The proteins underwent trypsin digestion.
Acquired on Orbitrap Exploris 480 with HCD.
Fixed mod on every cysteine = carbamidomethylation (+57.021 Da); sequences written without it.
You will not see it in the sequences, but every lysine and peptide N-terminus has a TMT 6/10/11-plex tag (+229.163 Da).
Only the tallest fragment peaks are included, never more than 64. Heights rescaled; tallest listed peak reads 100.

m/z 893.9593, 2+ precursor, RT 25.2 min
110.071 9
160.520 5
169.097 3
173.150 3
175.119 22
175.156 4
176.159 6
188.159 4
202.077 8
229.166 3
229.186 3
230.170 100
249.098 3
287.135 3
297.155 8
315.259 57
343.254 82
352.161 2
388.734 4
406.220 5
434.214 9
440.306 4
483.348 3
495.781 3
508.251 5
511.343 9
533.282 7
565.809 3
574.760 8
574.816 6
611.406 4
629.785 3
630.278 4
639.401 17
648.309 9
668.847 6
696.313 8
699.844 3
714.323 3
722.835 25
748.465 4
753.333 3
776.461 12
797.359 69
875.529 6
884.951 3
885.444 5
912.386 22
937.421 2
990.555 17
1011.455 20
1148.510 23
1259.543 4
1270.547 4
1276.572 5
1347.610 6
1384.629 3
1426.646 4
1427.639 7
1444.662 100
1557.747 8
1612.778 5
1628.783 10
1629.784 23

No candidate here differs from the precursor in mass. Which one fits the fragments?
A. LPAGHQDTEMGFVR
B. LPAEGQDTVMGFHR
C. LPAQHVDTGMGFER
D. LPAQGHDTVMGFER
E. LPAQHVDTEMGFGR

Best fit: C
Totals of matched b and y ions: 9 for A, 9 for B, 22 for C, 15 for D and 20 for E.

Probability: 99%
Identified fragments:
mz,ion
175.119,y1
508.251,y4
696.313,y6
797.359,y7
912.386,y8
1011.455,y9
1148.510,y10
574.760,y10++
1276.572,y11
1347.610,y12
1444.662,y13
722.835,y13++
343.254,b1
440.306,b2
511.343,b3
639.401,b4
776.461,b5
875.529,b6
990.555,b7
495.781,b7++
574.816,b9++
668.847,b11++
287.135,y2-NH3
1259.543,y11-NH3
629.785,y11-H2O++
630.278,y11-NH3++
1426.646,y13-H2O
1427.639,y13-NH3
714.323,y13-NH3++
565.809,b9-H2O++
315.259,a1
483.348,a3
611.406,a4
748.465,a5
884.951,p-H2O++
885.444,p-NH3++
169.097,internal PA
297.155,internal PAQ
352.161,internal HVD
434.214,internal PAQH
533.282,internal PAQHV
648.309,internal PAQHVD
110.071,H immonium
230.170,intact tag